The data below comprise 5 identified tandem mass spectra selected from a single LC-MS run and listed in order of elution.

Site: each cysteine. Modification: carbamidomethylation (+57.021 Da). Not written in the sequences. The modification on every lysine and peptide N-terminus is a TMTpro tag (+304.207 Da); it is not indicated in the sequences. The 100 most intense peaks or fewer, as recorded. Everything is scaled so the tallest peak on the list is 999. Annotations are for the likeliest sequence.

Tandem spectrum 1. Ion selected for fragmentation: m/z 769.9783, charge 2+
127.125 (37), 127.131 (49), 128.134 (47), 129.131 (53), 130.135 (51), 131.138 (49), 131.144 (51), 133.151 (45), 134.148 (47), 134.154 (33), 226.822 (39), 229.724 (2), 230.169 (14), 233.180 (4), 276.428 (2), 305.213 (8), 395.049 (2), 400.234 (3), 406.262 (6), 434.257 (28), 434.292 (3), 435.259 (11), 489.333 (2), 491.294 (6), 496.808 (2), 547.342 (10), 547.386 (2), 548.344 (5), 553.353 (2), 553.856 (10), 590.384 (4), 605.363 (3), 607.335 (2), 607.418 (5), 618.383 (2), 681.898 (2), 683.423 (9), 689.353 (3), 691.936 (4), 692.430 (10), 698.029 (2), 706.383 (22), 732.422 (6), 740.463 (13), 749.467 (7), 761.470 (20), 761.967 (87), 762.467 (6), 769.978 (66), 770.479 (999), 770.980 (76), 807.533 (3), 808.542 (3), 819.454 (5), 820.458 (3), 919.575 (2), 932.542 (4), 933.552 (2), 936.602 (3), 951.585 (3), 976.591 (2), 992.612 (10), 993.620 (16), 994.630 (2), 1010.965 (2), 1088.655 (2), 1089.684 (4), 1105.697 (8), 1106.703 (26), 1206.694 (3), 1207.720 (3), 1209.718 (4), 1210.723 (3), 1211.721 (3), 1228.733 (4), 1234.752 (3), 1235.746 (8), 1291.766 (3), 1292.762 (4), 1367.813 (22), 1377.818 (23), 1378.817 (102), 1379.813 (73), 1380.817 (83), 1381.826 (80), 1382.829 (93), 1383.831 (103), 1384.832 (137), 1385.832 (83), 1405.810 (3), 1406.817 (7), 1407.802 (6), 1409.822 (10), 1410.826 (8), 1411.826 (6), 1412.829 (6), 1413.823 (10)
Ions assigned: tag reporter (127.125); tag reporter (127.131); tag reporter (128.134); tag reporter (129.131); tag reporter (130.135); tag reporter (131.138); tag reporter (131.144); tag reporter (133.151); tag reporter (134.148); tag reporter (134.154); tag ion (305.213); a1+ (406.262); b1+ (434.257); b1+ M+1 (435.259); y6++ (496.808); b2+ (547.342); b2+ M+1 (548.344); y7++ (553.353); y2-NH3+ (590.384); y2+ (607.418); b4+ (732.422); prec-NH3++ (761.470); prec++ (769.978); y4+ (807.533); y4+ M+1 (808.542); b5+ (819.454); b5+ M+1 (820.458); b6+ (932.542); b6+ M+1 (933.552); y6+ (992.612); y7-NH3+ (1088.655); y7+ (1105.697)
Proposed sequence: EIGQSIKR [90%]
Modifications: only the fixed ones
Chemical formula: C55[13C]14H121N15[15N]4O19
Bond coverage: 5 of 7

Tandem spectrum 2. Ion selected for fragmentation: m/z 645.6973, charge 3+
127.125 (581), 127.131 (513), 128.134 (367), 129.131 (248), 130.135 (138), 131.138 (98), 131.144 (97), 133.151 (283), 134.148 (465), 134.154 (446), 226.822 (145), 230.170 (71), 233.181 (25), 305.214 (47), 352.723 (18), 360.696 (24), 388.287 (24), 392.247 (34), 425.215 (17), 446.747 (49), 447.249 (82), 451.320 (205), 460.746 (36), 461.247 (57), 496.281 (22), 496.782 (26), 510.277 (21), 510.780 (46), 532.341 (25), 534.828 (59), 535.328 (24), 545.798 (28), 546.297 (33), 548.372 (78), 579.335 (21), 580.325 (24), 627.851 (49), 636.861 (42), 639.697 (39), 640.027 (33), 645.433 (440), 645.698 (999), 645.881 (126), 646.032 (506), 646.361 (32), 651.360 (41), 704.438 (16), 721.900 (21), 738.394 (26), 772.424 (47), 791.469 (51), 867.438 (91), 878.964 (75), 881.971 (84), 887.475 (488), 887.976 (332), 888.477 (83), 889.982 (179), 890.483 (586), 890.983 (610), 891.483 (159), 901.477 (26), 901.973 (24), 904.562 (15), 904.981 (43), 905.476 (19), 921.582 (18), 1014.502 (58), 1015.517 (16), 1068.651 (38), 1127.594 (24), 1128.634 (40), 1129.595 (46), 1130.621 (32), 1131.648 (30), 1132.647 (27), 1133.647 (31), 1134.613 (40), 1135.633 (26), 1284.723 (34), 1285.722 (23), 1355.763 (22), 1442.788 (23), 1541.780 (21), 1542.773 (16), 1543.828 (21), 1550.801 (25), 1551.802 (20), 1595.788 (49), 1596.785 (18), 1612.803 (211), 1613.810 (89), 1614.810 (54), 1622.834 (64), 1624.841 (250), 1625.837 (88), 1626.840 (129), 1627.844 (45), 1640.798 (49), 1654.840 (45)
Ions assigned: tag reporter (127.125); tag reporter (127.131); tag reporter (128.134); tag reporter (129.131); tag reporter (130.135); tag reporter (131.138); tag reporter (131.144); tag reporter (133.151); tag reporter (134.148); tag reporter (134.154); tag ion (305.214); y3-NH3++ (352.723); b1+ (392.247); y6++ (534.828); y6++ M+1 (535.328); b3+ (580.325); prec-H2O+++ (639.697); prec-H2O+++ M+1 (640.027); prec+++ (645.698); prec+++ M+1 (646.032); prec+++ M+2 (646.361); b4+ (651.360); y3-NH3+ (704.438); y10++ (721.900); b5+ (738.394); y11++ (772.424); y4-NH3+ (791.469); b6+ (867.438); y5-NH3+ (904.562); y5+ (921.582); b7+ (1014.502); y6+ (1068.651); b8+ (1127.594); y8+ (1284.723); y8+ M+1 (1285.722); y9+ (1355.763); y10+ (1442.788); y11+ (1543.828)
Proposed sequence: STSASEFISNKR [99%]
Modifications: only the fixed ones
Chemical formula: C71[13C]14H141N19[15N]4O27
Bond coverage: 8 of 11

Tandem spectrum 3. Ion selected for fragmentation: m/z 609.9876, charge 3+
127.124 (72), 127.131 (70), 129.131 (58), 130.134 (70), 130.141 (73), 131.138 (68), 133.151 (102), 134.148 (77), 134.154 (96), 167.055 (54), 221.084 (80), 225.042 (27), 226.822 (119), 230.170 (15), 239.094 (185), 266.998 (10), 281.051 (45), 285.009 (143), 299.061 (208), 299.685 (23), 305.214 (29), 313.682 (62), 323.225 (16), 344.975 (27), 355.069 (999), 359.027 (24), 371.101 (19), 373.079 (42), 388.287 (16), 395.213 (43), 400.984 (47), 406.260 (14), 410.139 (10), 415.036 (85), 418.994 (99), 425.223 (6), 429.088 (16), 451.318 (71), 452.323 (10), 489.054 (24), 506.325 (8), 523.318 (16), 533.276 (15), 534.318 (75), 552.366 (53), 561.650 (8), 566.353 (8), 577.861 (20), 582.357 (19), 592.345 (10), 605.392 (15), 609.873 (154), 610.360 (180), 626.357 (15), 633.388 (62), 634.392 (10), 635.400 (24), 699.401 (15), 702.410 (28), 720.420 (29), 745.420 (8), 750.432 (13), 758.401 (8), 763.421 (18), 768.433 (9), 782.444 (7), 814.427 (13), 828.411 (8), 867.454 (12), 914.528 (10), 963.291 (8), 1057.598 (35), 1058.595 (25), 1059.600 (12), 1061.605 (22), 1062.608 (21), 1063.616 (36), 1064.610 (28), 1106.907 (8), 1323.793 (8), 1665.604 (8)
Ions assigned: tag reporter (127.124); tag reporter (127.131); tag reporter (129.131); tag reporter (130.134); tag reporter (130.141); tag reporter (131.138); tag reporter (133.151); tag reporter (134.148); tag reporter (134.154); tag ion (305.214); b1+ (406.260); y1+ (451.318); y1+ M+1 (452.323); a2+ (506.325); b2+ (534.318); y2+ (552.366); a3+ (605.392); b3+ (633.388); b3+ M+1 (634.392); y3-CH4SO+ (635.400); y3+ (699.401); b4-H2O+ (702.410); b4+ (720.420); y4-CH4SO+ (750.432); y4+ (814.427); b5+ (867.454)
Proposed sequence: TQVSM[+15.9949]FDM[+15.9949]TK [90%]
Modifications: oxidation on M5 and oxidation on M8
Chemical formula: C66[13C]14H132N14[15N]4O25S2
Bond coverage: 9 of 9

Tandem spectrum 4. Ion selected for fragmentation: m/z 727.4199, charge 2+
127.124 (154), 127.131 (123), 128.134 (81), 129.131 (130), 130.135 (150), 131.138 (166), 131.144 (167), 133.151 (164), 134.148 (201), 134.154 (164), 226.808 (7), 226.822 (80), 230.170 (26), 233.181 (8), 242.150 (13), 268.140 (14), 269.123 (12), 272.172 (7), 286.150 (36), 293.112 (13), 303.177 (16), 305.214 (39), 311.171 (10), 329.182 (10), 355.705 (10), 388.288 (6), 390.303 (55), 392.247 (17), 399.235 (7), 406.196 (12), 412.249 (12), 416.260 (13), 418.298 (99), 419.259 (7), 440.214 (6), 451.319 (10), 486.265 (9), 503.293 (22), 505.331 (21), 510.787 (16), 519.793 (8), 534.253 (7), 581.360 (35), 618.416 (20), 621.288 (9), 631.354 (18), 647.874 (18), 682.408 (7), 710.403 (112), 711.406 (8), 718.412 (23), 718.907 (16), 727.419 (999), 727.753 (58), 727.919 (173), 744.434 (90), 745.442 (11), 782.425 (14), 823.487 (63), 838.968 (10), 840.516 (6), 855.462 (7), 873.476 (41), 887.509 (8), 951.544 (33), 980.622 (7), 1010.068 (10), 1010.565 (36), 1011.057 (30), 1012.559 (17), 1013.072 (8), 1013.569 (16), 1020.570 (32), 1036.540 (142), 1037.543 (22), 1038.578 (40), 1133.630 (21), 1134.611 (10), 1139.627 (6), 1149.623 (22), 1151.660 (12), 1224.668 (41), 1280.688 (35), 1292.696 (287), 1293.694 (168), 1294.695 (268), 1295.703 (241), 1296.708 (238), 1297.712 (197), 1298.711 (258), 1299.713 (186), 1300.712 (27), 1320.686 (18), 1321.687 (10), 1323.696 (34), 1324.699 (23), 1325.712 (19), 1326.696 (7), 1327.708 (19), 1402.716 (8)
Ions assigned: tag reporter (127.124); tag reporter (127.131); tag reporter (128.134); tag reporter (129.131); tag reporter (130.135); tag reporter (131.138); tag reporter (131.144); tag reporter (133.151); tag reporter (134.148); tag reporter (134.154); y2-NH3+ (286.150); y2+ (303.177); tag ion (305.214); int. LQS-H2O (311.171); int. LQS (329.182); a1+ (390.303); y3-NH3+ (399.235); int. YEL (406.196); y3+ (416.260); b1+ (418.298); y4-NH3+ (486.265); y4+ (503.293); int. YELQ (534.253); b2+ (581.360); y5+ (631.354); a3+ (682.408); b3+ (710.403); b3+ M+1 (711.406); prec-H2O++ (718.412); prec++ (727.419); prec++ M+1 (727.919); y6+ (744.434); y6+ M+1 (745.442); b4+ (823.487); y7-H2O+ (855.462); y7+ (873.476); b5+ (951.544); b6-H2O+ (1020.570); y8+ (1036.540); y8+ M+1 (1037.543); b6+ (1038.578); b7+ (1151.660)
Proposed sequence: IYELQSIQR [99%]
Modifications: only the fixed ones
Chemical formula: C59[13C]7H109N15[15N]2O19
Bond coverage: 7 of 8

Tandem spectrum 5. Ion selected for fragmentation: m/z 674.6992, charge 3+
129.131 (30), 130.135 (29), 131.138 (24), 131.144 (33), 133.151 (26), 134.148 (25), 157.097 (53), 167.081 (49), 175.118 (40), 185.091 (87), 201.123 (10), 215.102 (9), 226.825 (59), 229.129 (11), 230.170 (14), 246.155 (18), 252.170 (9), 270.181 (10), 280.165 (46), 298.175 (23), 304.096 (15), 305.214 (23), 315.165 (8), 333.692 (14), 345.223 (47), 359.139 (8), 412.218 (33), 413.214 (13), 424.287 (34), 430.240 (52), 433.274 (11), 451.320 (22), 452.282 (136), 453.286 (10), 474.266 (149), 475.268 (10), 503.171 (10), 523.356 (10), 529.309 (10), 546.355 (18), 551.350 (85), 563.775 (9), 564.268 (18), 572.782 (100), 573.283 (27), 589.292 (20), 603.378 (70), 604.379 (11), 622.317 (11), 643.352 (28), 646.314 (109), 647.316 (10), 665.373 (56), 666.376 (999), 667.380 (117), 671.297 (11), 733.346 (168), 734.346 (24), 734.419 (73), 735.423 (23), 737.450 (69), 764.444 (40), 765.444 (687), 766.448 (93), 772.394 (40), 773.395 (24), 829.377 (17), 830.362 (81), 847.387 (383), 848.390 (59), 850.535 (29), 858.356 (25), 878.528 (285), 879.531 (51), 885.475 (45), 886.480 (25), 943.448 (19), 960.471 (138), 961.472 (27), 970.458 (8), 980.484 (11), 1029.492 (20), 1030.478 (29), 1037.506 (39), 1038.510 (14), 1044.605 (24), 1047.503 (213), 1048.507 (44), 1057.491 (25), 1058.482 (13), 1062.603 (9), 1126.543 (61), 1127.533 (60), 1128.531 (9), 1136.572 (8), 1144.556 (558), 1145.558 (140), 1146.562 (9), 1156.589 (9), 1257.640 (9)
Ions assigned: tag reporter (129.131); tag reporter (130.135); tag reporter (131.138); tag reporter (131.144); tag reporter (133.151); tag reporter (134.148); int. PS-CO (157.097); int. PS-H2O (167.081); y1+ (175.118); int. PS (185.091); int. SI (201.123); int. VD (215.102); y2-NH3+ (229.129); y2+ (246.155); int. LPS-H2O (280.165); int. LPS (298.175); tag ion (305.214); int. SIN (315.165); y3+ (345.223); int. PSIN (412.218); a1+ (424.287); b1+ (452.282); b1+ M+1 (453.286); y4+ (474.266); y4+ M+1 (475.268); a2+ (523.356); b2+ (551.350); y11-H2O++ (563.775); y11-NH3++ (564.268); y11++ (572.782); y11++ M+1 (573.283); y5+ (589.292); y6+ (646.314); y6+ M+1 (647.316); b3+ (666.376); b3+ M+1 (667.380); y7+ (733.346); y7+ M+1 (734.346); a4+ (737.450); b4+ (765.444); b4+ M+1 (766.448); y8-H2O+ (829.377); y8-NH3+ (830.362); y8+ (847.387); y8+ M+1 (848.390); a5+ (850.535); b5+ (878.528); b5+ M+1 (879.531); y9-NH3+ (943.448); y9+ (960.471); y9+ M+1 (961.472); y10-H2O+ (1029.492); y10-NH3+ (1030.478); b7-H2O+ (1044.605); y10+ (1047.503); y10+ M+1 (1048.507); b7+ (1062.603); y11-H2O+ (1126.543); y11+ (1144.556); y11+ M+1 (1145.558); y11+ M+2 (1146.562); y12+ (1257.640)
Proposed sequence: FVDVLPSINSGDEVAR [99%]
Modifications: only the fixed ones
Chemical formula: C83[13C]7H145N21[15N]2O29
Bond coverage: 15 of 15
Likely interfering peptide: AGLGMMDGVLENVPSAR, 3+, precursor 674.35. Ions: y4+ (430.240); b2+ (433.274); y5+ (529.309); b3+ (546.355); b4+ (603.378); y6+ (643.352); b5+ (734.419); y7+ (772.394); y8+ (885.475); b7+ (980.484); b8+ (1037.506); b9+ (1136.572); y11+ (1156.589)

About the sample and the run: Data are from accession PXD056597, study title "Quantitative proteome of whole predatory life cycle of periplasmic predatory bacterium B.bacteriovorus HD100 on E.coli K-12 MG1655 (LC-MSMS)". The sample is from Bdellovibrio bacteriovorus HD100. Conditions of this sample: strain: HD100 and K-12 MG1655; material: cell pellet; genotype: wild type; medium: Ca/HEPES buffer. Cleaved with trypsin. Acquisition was done on Orbitrap Fusion Lumos.